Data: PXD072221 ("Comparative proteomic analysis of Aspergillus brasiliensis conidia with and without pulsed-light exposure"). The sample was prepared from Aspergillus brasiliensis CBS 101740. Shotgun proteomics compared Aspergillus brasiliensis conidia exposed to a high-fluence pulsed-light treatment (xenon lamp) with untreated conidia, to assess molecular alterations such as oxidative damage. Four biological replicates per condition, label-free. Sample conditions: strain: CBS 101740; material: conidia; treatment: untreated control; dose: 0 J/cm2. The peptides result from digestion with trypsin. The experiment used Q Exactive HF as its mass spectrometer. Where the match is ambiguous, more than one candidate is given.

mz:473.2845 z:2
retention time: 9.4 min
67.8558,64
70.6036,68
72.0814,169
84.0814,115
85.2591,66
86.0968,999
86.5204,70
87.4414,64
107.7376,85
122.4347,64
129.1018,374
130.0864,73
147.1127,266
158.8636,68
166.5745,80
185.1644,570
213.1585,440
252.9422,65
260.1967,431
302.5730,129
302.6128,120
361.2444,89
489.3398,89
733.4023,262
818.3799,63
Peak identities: 147.1127 (y1+ +K) | 361.2444 (y3+ +LT) | 489.3398 (y4+ +K) | 733.4023 (y6+ +ED) | 213.1585 (b2+ +IV) | 129.1018 (y1-H2O+) | 130.0864 (y1-NH3+) | 185.1644 (a2+) | 72.0814 (immonium V) | 84.0814 (immonium K-NH3) | 86.0968 (immonium L/I)
Interpretation: IVEDKLTK (0.98)
PTMs: none
Molecular formula: C42H76N10O14
Calculated mass: 944.5542 Da
Error: +0.2 ppm
Share of listed intensity explained: 71%
Bonds covered: 4 of 7
Taxon: Aspergillus brasiliensis
Neutral mass: 944.554 Da